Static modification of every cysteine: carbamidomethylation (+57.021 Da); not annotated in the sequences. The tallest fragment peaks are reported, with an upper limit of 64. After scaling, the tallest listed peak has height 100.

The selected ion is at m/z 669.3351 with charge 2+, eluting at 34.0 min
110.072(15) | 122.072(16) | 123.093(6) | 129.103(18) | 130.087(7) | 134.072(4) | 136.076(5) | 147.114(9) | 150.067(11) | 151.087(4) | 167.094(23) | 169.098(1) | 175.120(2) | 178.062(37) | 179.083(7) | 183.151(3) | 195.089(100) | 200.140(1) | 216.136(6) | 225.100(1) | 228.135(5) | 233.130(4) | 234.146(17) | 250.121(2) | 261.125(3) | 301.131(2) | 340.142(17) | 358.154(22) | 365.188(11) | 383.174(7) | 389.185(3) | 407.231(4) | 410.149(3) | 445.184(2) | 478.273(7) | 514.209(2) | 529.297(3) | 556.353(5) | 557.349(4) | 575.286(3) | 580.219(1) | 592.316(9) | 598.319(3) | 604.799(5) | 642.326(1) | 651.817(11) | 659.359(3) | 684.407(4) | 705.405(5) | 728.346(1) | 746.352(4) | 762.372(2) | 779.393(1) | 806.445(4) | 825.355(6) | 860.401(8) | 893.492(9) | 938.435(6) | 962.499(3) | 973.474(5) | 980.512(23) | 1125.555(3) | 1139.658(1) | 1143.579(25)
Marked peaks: 110.072 = Imm-H, 129.103 = y1-H2O, 130.087 = y1-NH3, 136.076 = Imm-Y, 147.114 = y1, 167.094 = a2, 195.089 = b2, 200.140 = internal-LN-CO, 216.136 = y2-H2O, 228.135 = internal-LN, 234.146 = y2, 301.131 = internal-HY, 340.142 = b3-H2O, 358.154 = b3, 365.188 = y3, 445.184 = b4, 478.273 = y4, 514.209 = b5-H2O, 575.286 = y5-NH3, 592.316 = y5, 705.405 = y6, 728.346 = b7-H2O, 746.352 = b7, 806.445 = y7, 860.401 = b8, 962.499 = y9-H2O, 973.474 = b9, 980.512 = y9, 1143.579 = y10
First choice: GHYSSTLNLMSK, 99%
Formula: C57H92N16O19S | Bond coverage: 10 of 11 | Protein match: Zinc finger and BTB domain-containing protein 39 (ZBTB39, O15060) | Location: 667-678 | Neutral mass: 1336.656 Da

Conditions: Organism(s): Homo sapiens. These are HCD spectra.